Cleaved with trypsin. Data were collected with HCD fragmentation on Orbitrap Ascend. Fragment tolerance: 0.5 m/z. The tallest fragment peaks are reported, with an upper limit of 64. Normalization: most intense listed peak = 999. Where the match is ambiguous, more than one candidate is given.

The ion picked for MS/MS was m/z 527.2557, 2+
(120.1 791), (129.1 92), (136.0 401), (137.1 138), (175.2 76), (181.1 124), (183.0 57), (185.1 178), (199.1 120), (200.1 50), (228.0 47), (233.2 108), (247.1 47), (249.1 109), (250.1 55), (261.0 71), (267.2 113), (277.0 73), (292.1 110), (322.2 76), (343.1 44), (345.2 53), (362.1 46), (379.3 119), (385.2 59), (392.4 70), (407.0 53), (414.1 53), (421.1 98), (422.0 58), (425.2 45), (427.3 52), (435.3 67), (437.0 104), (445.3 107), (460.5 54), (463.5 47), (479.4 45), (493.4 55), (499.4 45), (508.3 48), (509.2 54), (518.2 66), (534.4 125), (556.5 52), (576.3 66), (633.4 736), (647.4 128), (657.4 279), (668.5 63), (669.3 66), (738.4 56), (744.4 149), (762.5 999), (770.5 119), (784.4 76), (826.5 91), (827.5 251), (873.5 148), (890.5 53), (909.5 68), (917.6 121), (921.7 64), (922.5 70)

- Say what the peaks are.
  120.1 = immonium F; 185.1 = y1; 292.1 = b3; 421.1 = b4; 427.3 = y3-H2O; 445.3 = y3; 518.2 = p-H2O^2+; 576.3 = y4; 633.4 = y5; 738.4 = b7-H2O; 744.4 = y6-H2O; 762.5 = y6; 909.5 = y7

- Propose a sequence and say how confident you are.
  SGFEGMFIR[Label:13C(6)15N(4)]
Probability: 99%

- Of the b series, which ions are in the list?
  b3 and b4.

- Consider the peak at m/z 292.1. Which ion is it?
  The m/z 292.1 peak is b3, meaning the first 3 residues (SGF), charge 1+.

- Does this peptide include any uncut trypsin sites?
  Count: 0.

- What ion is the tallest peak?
  m/z 762.5 is y6: the last 6 residues (EGMFIR), charge 1+.